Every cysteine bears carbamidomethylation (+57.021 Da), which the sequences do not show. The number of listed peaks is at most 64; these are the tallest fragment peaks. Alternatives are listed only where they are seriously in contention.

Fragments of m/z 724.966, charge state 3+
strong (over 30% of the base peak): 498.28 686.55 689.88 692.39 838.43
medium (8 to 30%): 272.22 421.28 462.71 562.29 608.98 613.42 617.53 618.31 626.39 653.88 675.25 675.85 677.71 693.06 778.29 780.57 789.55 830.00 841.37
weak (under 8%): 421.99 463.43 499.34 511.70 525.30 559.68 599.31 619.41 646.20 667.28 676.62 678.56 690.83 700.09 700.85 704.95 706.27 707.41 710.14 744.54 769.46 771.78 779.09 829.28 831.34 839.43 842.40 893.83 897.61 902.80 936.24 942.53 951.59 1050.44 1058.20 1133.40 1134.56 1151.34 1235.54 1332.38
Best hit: GFYLHPS(ph)PATT(ph)PMDPEPR
Est. probability: 95%
Calculated monoisotopic mass: 2171.8789 Da | Bond coverage: 8 of 17 | Neutral mass: 2171.876 Da | Stretches of unproven order: G1-H5, P6-S7, P8-A9, P12-M13, P15-E16, P17-R18
Fragment matches: [(498.28, "y4"), (692.39, "p-H3PO4 3+"), (838.43, "b14 2+"), (841.37, "y7"), (780.57, "b13 2+"), (618.31, "b5"), (421.28, "y7 2+"), (462.71, "y8-H3PO4 2+"), (272.22, "y2"), (778.29, "y13 2+"), (562.29, "y9 2+"), (613.42, "y5"), (789.55, "b14-H3PO4 2+"), (829.28, "b14-H2O 2+"), (499.34, "y4 iso1"), (842.40, "y7 iso1"), (1050.44, "b9"), (511.70, "y8 2+"), (646.20, "y11 2+"), (771.78, "b13-H2O 2+"), (619.41, "b5 iso1"), (1332.38, "b11")]

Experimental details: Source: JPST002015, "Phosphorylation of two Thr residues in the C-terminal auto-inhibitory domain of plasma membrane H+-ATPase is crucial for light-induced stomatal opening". This one is from Arabidopsis thaliana. The study asks how blue light activates the plasma membrane H+-ATPase in Arabidopsis guard cells. Guard cell protoplasts pre-illuminated with red light were given a blue light pulse and sampled before and at timepoints after the pulse for phosphoproteome analysis. Site-directed mutants of AHA1 phosphosites were used to test function. Recorded for this sample: material: guard cell protoplasts; extract: phosphopeptides (HAMMOC enrichment). The peptides come from proteins digested with trypsin. Mass spectrometer: LTQ Orbitrap. MS2 resolution: low (0.5 m/z tolerance).